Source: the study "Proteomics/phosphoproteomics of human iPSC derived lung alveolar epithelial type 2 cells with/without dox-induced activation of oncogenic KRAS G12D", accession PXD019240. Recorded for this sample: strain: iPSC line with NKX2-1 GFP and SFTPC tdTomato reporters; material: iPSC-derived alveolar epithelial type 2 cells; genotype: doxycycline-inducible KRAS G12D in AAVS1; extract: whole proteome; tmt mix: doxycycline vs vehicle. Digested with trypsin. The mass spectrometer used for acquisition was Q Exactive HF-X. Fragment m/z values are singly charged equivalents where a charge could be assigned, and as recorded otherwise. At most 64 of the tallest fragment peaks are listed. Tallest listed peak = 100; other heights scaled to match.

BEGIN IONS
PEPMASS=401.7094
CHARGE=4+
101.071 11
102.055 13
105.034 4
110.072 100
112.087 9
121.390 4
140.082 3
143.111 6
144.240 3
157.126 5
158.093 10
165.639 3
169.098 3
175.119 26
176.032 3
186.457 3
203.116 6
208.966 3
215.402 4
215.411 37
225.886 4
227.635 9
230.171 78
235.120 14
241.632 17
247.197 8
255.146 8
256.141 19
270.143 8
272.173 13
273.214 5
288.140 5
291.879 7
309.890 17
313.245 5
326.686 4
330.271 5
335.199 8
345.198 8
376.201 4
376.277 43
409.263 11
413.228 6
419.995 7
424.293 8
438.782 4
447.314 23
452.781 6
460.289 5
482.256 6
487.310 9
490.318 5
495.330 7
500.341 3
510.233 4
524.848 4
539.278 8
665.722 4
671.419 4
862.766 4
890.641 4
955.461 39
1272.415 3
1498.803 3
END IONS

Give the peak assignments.
y1: 175.119
y3: 413.228
b1: 345.198
b2: 482.256
b2^2+: 241.632
b3: 539.278
b3^2+: 270.143
b4^2+: 326.686
y1-17: 158.093
immonium Q: 101.071
immonium E: 102.055
immonium H: 110.072
immonium R-17: 112.087
cleaved tag: 230.171

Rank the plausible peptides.
[+229.1629]-DHGLQEPGQHTR
ID confidence: 95%
Not ruled out: n/a

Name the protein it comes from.
Interleukin-17 receptor D (IL17RD, Q8NFM7), residues 515 to 526.